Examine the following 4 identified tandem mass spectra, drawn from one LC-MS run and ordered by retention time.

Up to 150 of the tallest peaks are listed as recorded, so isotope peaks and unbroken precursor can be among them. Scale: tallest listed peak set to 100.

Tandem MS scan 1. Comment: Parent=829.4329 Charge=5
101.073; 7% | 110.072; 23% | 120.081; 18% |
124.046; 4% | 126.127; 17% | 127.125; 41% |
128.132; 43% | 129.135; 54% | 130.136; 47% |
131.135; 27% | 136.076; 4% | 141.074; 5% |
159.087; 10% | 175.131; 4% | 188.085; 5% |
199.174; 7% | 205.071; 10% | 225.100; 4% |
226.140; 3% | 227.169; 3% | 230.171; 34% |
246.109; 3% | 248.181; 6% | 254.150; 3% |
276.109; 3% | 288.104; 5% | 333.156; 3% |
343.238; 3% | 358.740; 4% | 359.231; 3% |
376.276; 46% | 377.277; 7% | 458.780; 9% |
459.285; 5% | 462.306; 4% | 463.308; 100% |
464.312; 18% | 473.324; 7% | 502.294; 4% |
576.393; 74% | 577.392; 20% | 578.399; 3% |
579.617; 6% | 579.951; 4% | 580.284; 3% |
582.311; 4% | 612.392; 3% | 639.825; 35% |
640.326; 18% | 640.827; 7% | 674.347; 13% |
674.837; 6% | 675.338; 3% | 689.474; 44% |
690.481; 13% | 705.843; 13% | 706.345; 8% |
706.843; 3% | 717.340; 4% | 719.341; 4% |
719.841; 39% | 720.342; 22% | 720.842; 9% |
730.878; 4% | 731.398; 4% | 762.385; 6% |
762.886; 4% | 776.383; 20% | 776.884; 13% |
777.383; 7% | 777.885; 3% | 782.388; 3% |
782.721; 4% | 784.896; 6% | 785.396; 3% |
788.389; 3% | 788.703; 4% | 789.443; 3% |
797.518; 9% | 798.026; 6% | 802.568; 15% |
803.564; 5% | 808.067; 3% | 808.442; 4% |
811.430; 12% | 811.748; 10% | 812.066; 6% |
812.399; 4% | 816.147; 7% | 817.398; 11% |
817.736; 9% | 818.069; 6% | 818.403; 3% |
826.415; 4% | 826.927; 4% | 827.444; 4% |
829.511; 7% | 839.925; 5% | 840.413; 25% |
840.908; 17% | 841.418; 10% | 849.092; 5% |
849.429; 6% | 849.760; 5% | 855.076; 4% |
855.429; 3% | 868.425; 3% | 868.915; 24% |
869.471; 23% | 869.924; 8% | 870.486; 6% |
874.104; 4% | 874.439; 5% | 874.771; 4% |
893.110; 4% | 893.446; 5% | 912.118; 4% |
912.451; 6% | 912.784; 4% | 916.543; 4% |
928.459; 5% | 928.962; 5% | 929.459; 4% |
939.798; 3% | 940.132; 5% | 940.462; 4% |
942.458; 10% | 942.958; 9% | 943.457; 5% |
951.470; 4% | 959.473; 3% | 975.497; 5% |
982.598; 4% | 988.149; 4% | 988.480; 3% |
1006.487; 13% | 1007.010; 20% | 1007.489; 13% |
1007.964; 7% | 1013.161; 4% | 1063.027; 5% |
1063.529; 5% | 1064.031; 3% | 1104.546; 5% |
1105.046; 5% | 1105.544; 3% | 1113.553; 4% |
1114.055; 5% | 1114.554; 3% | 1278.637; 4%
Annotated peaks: 101.07 -> imm Q, 110.07 -> imm H, 120.08 -> imm F, 126.13 -> reporter ion, 127.13 -> reporter ion, 128.13 -> reporter ion, 129.14 -> reporter ion, 130.14 -> reporter ion, 131.14 -> reporter ion, 225.10 -> int HS, 230.17 -> cleaved tag, 246.11 -> int TGS, 333.16 -> int QGF, 358.74 -> b2(2+), 376.28 -> y1, 377.28 -> y1 M+1, 458.78 -> b4(2+), 459.29 -> b4(2+) M+1, 463.31 -> y2, 464.31 -> y2 M+1, 502.29 -> b5(2+), 576.39 -> y3, 577.39 -> y3 M+1, 578.40 -> y3 M+2, 582.31 -> b6(2+), 639.83 -> b7(2+), 640.33 -> b7(2+) M+1, 640.83 -> b7(2+) M+2, 689.47 -> y4, 690.48 -> y4 M+1, 719.84 -> b8(2+), 720.34 -> b8(2+) M+1, 720.84 -> b8(2+) M+2, 776.38 -> b9(2+), 776.88 -> b9(2+) M+1, 777.38 -> b9(2+) M+2, 777.89 -> b9(2+) M+3, 788.39 -> b16(3+), 802.57 -> y5, 817.40 -> b17(3+), 817.74 -> b17(3+) M+1, 818.07 -> b17(3+) M+2, 818.40 -> b17(3+) M+3, 840.41 -> b10(2+), 840.91 -> b10(2+) M+1, 868.92 -> b11(2+), 874.10 -> b19(3+), 874.44 -> b19(3+) M+1, 874.77 -> b19(3+) M+2, 893.11 -> b20(3+), 893.45 -> b20(3+) M+1, 912.12 -> b21(3+), 912.45 -> b21(3+) M+1, 912.78 -> b21(3+) M+2, 942.46 -> b12(2+), 942.96 -> b12(2+) M+1, 943.46 -> b12(2+) M+2, 1006.49 -> b13(2+), 1063.03 -> b14(2+), 1063.53 -> b14(2+) M+1, 1064.03 -> b14(2+) M+2, 1104.55 -> b15-H2O(2+), 1105.05 -> b15-H2O(2+) M+1, 1105.54 -> b15-H2O(2+) M+2, 1113.55 -> b15(2+), 1114.06 -> b15(2+) M+1, 1114.55 -> b15(2+) M+2, 1278.64 -> b7
Top hit: (+229.16)-K(+229.16)EAESC(+57.02)DC(+57.02)LQGFQLTHSLGGGTGSGM(+15.99)GTLLISK(+229.16)
ID confidence: near certain
Bond coverage: 23 of 32; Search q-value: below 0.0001

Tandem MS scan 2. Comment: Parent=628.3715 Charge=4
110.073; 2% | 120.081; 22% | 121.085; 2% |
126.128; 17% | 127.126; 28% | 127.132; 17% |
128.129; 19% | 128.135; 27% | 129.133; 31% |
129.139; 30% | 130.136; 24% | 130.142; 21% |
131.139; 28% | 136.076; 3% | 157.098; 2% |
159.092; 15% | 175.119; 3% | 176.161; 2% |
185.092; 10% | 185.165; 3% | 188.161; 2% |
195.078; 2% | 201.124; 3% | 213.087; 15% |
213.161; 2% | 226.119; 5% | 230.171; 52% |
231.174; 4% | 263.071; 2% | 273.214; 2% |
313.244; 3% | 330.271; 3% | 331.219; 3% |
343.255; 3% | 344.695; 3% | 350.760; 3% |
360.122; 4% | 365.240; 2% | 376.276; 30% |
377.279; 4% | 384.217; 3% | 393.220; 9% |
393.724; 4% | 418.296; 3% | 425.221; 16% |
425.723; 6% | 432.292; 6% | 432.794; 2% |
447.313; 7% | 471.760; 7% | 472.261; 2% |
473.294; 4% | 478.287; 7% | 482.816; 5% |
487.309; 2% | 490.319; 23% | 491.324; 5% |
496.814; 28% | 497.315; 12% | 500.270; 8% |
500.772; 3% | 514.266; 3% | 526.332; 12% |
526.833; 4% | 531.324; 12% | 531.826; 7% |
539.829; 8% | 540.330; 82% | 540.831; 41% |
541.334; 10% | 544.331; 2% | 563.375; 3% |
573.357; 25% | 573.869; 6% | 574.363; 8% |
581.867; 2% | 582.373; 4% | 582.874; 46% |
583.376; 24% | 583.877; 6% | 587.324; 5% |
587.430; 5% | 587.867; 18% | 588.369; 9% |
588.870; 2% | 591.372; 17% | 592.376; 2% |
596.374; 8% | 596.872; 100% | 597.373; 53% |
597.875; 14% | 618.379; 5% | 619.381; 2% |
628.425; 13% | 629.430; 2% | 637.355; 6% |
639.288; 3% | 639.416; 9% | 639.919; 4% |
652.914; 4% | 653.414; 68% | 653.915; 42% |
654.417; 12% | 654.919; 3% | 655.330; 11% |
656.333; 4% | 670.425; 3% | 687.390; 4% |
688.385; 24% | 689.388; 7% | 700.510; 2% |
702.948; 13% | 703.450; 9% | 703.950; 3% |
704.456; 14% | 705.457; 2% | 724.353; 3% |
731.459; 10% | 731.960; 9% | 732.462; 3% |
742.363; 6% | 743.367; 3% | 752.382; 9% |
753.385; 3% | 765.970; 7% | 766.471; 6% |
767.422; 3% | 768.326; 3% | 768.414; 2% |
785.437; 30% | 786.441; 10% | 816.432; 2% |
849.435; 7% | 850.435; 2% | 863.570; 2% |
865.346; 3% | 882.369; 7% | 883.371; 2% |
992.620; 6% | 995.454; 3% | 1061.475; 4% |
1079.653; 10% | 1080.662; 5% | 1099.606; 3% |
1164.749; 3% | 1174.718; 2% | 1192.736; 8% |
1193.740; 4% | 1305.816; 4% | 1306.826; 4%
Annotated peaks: 126.13 -> reporter ion, 127.13 -> reporter ion, 127.13 -> reporter ion, 128.13 -> reporter ion, 128.14 -> reporter ion, 129.13 -> reporter ion, 129.14 -> reporter ion, 130.14 -> reporter ion, 130.14 -> reporter ion, 131.14 -> reporter ion, 136.08 -> imm Y, 157.10 -> int VG, 185.09 -> int PD-CO, 185.17 -> int LV-CO, 201.12 -> int SL, 213.09 -> int PD, 213.16 -> int LV, 230.17 -> cleaved tag, 231.17 -> cleaved tag M+1, 263.07 -> int DM(+15.99), 350.76 -> b2(2+), 360.12 -> int PDM(+15.99), 376.28 -> y1, 377.28 -> y1 M+1, 393.22 -> y5-CH4SO(2+), 393.72 -> y5-CH4SO(2+) M+1, 425.22 -> y5(2+), 425.72 -> y5(2+) M+1, 432.29 -> b3(2+), 432.79 -> b3(2+) M+1, 473.29 -> y2-NH3, 490.32 -> y2, 491.32 -> y2 M+1, 496.81 -> b4(2+), 497.32 -> b4(2+) M+1, 531.32 -> b5-H2O(2+), 531.83 -> b5-H2O(2+) M+1, 540.33 -> b5(2+), 540.83 -> b5(2+) M+1, 541.33 -> b5(2+) M+2, 573.36 -> y3-CH4SO, 574.36 -> y3-CH4SO M+1, 587.43 -> b1, 587.87 -> b6-H2O(2+), 588.37 -> b6-H2O(2+) M+1, 588.87 -> b6-H2O(2+) M+2, 596.87 -> b6(2+), 597.37 -> b6(2+) M+1, 597.88 -> b6(2+) M+2, 637.36 -> y3, 653.41 -> b7(2+), 653.92 -> b7(2+) M+1, 654.42 -> b7(2+) M+2, 654.92 -> b7(2+) M+3, 688.39 -> y4-CH4SO, 689.39 -> y4-CH4SO M+1, 700.51 -> b2, 702.95 -> b8(2+), 703.45 -> b8(2+) M+1, 703.95 -> b8(2+) M+2, 731.46 -> b9(2+), 731.96 -> b9(2+) M+1, 732.46 -> b9(2+) M+2, 752.38 -> y4, 753.39 -> y4 M+1, 765.97 -> b10-H2O(2+), 766.47 -> b10-H2O(2+) M+1, 785.44 -> y5-CH4SO, 786.44 -> y5-CH4SO M+1, 849.44 -> y5, 850.44 -> y5 M+1, 863.57 -> b3, 992.62 -> b4, 1079.65 -> b5, 1080.66 -> b5 M+1, 1164.75 -> a6, 1174.72 -> b6-H2O, 1192.74 -> b6, 1193.74 -> b6 M+1, 1305.82 -> b7, 1306.83 -> b7 M+1
Top hit: (+229.16)-K(+229.16)LYESLLVGSLPDM(+15.99)NK(+229.16)
ID confidence: near certain
Bond coverage: 14 of 15; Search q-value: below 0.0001; Species: Mus musculus

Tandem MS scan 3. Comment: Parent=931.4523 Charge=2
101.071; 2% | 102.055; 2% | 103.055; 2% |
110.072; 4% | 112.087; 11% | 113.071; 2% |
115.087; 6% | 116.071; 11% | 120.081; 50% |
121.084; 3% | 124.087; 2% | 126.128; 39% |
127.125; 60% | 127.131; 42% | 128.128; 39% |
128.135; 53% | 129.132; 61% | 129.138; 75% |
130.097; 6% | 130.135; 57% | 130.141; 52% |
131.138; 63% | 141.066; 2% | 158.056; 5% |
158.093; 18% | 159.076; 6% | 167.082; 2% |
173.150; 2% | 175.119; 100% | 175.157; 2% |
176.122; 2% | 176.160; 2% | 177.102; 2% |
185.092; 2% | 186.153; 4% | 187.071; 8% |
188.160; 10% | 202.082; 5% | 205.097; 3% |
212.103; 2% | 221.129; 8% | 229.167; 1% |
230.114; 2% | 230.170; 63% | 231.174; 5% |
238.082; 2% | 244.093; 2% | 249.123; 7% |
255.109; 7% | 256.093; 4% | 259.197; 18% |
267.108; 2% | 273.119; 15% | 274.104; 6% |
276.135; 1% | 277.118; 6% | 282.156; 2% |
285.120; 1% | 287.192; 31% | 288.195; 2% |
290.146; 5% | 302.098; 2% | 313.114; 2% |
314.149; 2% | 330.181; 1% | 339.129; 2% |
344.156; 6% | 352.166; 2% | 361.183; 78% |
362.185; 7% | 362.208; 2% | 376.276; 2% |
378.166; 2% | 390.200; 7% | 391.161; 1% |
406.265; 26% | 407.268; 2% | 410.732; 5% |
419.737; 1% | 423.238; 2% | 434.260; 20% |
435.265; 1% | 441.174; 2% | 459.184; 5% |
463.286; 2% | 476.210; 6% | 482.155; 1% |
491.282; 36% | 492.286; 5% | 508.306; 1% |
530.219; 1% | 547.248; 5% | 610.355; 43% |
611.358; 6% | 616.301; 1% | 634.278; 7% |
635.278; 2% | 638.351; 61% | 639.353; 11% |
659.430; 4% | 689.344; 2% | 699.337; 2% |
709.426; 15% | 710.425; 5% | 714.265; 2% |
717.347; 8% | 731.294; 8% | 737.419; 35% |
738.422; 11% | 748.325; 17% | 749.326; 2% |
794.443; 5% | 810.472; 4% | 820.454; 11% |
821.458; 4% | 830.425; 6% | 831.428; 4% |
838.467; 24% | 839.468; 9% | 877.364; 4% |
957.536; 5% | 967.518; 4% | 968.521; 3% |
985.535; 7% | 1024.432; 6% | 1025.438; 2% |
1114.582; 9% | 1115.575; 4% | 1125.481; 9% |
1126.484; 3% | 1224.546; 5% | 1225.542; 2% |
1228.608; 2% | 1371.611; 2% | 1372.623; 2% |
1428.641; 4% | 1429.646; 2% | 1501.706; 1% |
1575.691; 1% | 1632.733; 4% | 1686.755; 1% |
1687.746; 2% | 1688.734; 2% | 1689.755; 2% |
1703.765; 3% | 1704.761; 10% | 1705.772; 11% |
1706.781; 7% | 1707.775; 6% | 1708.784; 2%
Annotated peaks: 102.06 -> imm E, 112.09 -> imm R-NH3, 120.08 -> imm F, 121.08 -> imm F M+1, 126.13 -> reporter ion, 127.13 -> reporter ion, 127.13 -> reporter ion, 128.13 -> reporter ion, 128.14 -> reporter ion, 129.13 -> reporter ion, 129.14 -> reporter ion, 130.14 -> reporter ion, 130.14 -> reporter ion, 131.14 -> reporter ion, 141.07 -> int SA-H2O, 158.09 -> y1-NH3, 159.08 -> int SA, 175.12 -> y1, 176.12 -> y1 M+1, 177.10 -> int FG-CO, 187.07 -> int AD, 202.08 -> int NS, 205.10 -> int FG, 221.13 -> int TF-CO, 230.17 -> cleaved tag, 231.17 -> cleaved tag M+1, 244.09 -> int EN, 249.12 -> int TF, 256.09 -> int SAD-H2O, 259.20 -> a1, 273.12 -> y2-NH3, 274.10 -> int SAD, 277.12 -> int FE, 287.19 -> b1, 288.20 -> b1 M+1, 290.15 -> y2, 302.10 -> int DAD, 344.16 -> y3-NH3, 352.17 -> int FGF, 361.18 -> y3, 362.19 -> y3 M+1, 378.17 -> int TFE, 391.16 -> int FEN, 406.27 -> a2, 407.27 -> a2 M+1, 434.26 -> b2, 435.27 -> b2 M+1, 459.18 -> y4-NH3, 463.29 -> a3, 476.21 -> y4, 491.28 -> b3, 492.29 -> b3 M+1, 530.22 -> y5-NH3, 547.25 -> y5, 610.36 -> a4, 611.36 -> a4 M+1, 634.28 -> y6, 635.28 -> y6 M+1, 638.35 -> b4, 639.35 -> b4 M+1, 709.43 -> a5, 710.43 -> a5 M+1, 731.29 -> y7-NH3, 737.42 -> b5, 738.42 -> b5 M+1, 748.33 -> y7, 749.33 -> y7 M+1, 810.47 -> a6, 820.45 -> b6-H2O, 821.46 -> b6-H2O M+1, 838.47 -> b6, 839.47 -> b6 M+1, 877.36 -> y8, 957.54 -> a7, 967.52 -> b7-H2O, 968.52 -> b7-H2O M+1, 985.54 -> b7, 1024.43 -> y9, 1025.44 -> y9 M+1, 1114.58 -> b8, 1125.48 -> y10, 1126.48 -> y10 M+1, 1224.55 -> y11, 1225.54 -> y11 M+1, 1371.61 -> y12, 1372.62 -> y12 M+1, 1428.64 -> y13, 1429.65 -> y13 M+1, 1501.71 -> b12
Top hit: (+229.16)-GFGFVTFENSADADR
ID confidence: near certain
Bond coverage: 14 of 14; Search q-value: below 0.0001

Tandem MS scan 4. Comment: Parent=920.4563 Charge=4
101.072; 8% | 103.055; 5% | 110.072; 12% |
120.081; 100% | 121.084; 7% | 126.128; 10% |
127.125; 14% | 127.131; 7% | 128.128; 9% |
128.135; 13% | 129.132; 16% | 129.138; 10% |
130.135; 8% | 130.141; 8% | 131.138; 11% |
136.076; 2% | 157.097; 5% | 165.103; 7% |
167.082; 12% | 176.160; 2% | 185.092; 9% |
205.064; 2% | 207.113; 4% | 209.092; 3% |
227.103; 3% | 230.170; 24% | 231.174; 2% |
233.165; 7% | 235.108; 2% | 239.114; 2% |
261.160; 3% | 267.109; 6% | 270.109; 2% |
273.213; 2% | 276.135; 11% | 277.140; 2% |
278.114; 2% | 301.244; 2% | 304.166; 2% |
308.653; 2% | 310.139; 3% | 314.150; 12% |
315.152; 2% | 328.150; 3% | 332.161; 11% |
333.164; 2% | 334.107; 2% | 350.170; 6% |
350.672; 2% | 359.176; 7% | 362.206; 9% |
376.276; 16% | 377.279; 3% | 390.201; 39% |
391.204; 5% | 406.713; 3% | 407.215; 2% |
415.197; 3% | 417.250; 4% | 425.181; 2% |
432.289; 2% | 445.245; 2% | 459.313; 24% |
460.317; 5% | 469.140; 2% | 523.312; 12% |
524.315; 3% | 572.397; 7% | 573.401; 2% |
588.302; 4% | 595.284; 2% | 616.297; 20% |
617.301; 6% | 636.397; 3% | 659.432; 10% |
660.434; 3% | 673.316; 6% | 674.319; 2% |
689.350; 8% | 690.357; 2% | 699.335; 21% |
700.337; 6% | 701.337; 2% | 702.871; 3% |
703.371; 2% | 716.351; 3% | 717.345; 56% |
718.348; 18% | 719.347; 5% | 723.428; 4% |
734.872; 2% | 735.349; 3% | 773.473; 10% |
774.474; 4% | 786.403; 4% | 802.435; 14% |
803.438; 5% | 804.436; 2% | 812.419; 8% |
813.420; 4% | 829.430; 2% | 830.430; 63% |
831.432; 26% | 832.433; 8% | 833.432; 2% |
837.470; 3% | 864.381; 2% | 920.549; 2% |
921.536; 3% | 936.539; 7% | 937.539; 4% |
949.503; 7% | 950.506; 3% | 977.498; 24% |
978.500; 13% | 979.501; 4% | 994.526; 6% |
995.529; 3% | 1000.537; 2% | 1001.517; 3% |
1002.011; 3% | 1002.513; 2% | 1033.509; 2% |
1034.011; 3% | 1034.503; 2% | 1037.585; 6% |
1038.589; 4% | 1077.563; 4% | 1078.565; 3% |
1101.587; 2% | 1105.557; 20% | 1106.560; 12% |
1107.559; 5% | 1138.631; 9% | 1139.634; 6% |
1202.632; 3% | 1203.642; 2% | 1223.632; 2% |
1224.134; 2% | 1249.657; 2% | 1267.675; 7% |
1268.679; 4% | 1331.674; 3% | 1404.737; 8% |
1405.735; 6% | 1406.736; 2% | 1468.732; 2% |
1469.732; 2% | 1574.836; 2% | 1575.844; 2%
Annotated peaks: 101.07 -> imm Q, 110.07 -> imm H, 120.08 -> imm F, 121.08 -> imm F M+1, 126.13 -> reporter ion, 127.13 -> reporter ion, 127.13 -> reporter ion, 128.13 -> reporter ion, 128.14 -> reporter ion, 129.13 -> reporter ion, 129.14 -> reporter ion, 130.14 -> reporter ion, 130.14 -> reporter ion, 131.14 -> reporter ion, 136.08 -> imm Y, 157.10 -> int PS-CO, 167.08 -> int PS-H2O, 185.09 -> int PS, 205.06 -> int GM(+15.99), 207.11 -> int SF-CO, 209.09 -> int PE-H2O, 227.10 -> int PE, 230.17 -> cleaved tag, 231.17 -> cleaved tag M+1, 233.17 -> int LF-CO, 235.11 -> int SF, 239.11 -> int HE-CO, 261.16 -> int LF, 267.11 -> int HE, 276.14 -> int FQ, 277.14 -> int FQ M+1, 278.11 -> int YN, 310.14 -> int PET-H2O, 314.15 -> int PSF-H2O, 315.15 -> int PSF-H2O M+1, 328.15 -> int PET, 332.16 -> int PSF, 333.16 -> int PSF M+1, 334.11 -> int GM(+15.99)E, 362.21 -> a1, 376.28 -> y1, 377.28 -> y1 M+1, 390.20 -> b1, 391.20 -> b1 M+1, 445.25 -> int PSFI, 459.31 -> y2-CH4SO, 460.32 -> y2-CH4SO M+1, 523.31 -> y2, 524.32 -> y2 M+1, 572.40 -> y3-CH4SO, 573.40 -> y3-CH4SO M+1, 588.30 -> a3, 616.30 -> b3, 617.30 -> b3 M+1, 636.40 -> y3, 659.43 -> y4-CH4SO, 660.43 -> y4-CH4SO M+1, 689.35 -> a4, 690.36 -> a4 M+1, 699.34 -> b4-H2O, 700.34 -> b4-H2O M+1, 701.34 -> b4-H2O M+2, 702.87 -> y10-CH4SO(2+), 703.37 -> y10-CH4SO(2+) M+1, 717.35 -> b4, 718.35 -> b4 M+1, 719.35 -> b4 M+2, 723.43 -> y4, 734.87 -> y10(2+), 773.47 -> y5-CH4SO, 774.47 -> y5-CH4SO M+1, 802.44 -> a5, 803.44 -> a5 M+1, 804.44 -> a5 M+2, 812.42 -> b5-H2O, 813.42 -> b5-H2O M+1, 830.43 -> b5, 831.43 -> b5 M+1, 832.43 -> b5 M+2, 833.43 -> b5 M+3, 837.47 -> y5, 936.54 -> y6-CH4SO, 937.54 -> y6-CH4SO M+1, 949.50 -> a6, 950.51 -> a6 M+1, 977.50 -> b6, 978.50 -> b6 M+1, 979.50 -> b6 M+2, 1000.54 -> y6, 1037.59 -> y7-CH4SO, 1038.59 -> y7-CH4SO M+1, 1077.56 -> a7, 1078.57 -> a7 M+1, 1101.59 -> y7, 1105.56 -> b7, 1106.56 -> b7 M+1, 1107.56 -> b7 M+2, 1138.63 -> y8-CH4SO, 1139.63 -> y8-CH4SO M+1, 1202.63 -> y8, 1203.64 -> y8 M+1, 1267.68 -> y9-CH4SO, 1268.68 -> y9-CH4SO M+1, 1331.67 -> y9, 1404.74 -> y10-CH4SO, 1405.74 -> y10-CH4SO M+1, 1406.74 -> y10-CH4SO M+2, 1468.73 -> y10, 1469.73 -> y10 M+1, 1574.84 -> y12-CH4SO, 1575.84 -> y12-CH4SO M+1
Top hit: (+229.16)-C(+57.02)PETLFQPSFIGM(+15.99)ESAGIHETTYNSIM(+15.99)K(+229.16)
ID confidence: near certain
Bond coverage: 16 of 27; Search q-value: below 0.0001

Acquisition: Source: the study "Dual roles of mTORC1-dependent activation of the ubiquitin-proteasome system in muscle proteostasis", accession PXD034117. Origin (species): Mus musculus. Recorded for this sample: material: skeletal muscle. The proteins were cleaved with trypsin. The mass spectrometer used for acquisition was Q Exactive HF.